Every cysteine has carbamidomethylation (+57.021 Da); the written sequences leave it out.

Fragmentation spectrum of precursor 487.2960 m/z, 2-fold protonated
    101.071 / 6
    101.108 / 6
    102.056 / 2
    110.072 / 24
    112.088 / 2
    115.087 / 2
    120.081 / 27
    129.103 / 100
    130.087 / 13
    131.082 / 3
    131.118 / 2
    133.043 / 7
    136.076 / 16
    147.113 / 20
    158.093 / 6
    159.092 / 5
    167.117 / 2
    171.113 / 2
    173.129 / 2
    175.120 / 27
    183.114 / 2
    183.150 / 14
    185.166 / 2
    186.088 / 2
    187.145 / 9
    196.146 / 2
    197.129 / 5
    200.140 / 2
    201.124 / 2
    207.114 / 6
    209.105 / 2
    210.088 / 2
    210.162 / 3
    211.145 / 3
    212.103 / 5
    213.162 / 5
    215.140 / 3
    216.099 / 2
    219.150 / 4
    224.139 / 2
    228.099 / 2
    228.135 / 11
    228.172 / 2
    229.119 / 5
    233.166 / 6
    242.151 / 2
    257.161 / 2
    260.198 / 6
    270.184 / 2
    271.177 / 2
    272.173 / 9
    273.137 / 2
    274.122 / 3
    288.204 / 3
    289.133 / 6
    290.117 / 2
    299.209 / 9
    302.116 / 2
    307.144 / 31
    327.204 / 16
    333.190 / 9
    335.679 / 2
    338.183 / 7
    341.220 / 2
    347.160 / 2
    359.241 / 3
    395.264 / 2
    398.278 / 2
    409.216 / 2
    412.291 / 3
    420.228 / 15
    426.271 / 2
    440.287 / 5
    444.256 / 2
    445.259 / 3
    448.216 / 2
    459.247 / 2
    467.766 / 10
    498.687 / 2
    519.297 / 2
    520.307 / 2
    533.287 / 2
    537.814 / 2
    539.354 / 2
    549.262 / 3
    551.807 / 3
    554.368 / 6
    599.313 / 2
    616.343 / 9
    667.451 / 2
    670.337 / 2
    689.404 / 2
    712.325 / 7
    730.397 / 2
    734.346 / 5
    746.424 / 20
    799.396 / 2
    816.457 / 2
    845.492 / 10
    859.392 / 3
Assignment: KVGGLVLCK (confident, 99%)
Chemical formula: C43H80N12O11S
Error: -1.6 ppm
Explained intensity: 45%
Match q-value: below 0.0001
Taxon: Neurospora crassa
Observed mass: 972.577 Da
Ion assignments:
- y1, 147.113
- y2, 307.144
- y3, 420.228
- y4, 519.297
- y6, 689.404
- y7, 746.424
- y8, 845.492
- b2, 228.172
- b6, 554.368
- b7, 667.451
- y1-18, 129.103
- y1-17, 130.087
- y2-18, 289.133
- y2-17, 290.117
- b2-18, 210.162
- b2-17, 211.145
- b5-18(2+), 219.150
- a1, 101.108
- GGL internal, 228.135
- GLV internal, 270.184
- VGGL internal, 327.204
- C(cam) immonium, 133.043

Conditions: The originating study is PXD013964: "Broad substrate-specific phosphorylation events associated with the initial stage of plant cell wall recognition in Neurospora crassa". Sample: Neurospora crassa. The sample: strain: FGSC 2489; genotype: wild type; medium: Vogel's salts, pre-grown on 2% sucrose; treatment: D-xylose; dose: 2 mM; time: 2 minute. Digestion of the proteins employed trypsin. The instrument in this experiment was Q Exactive.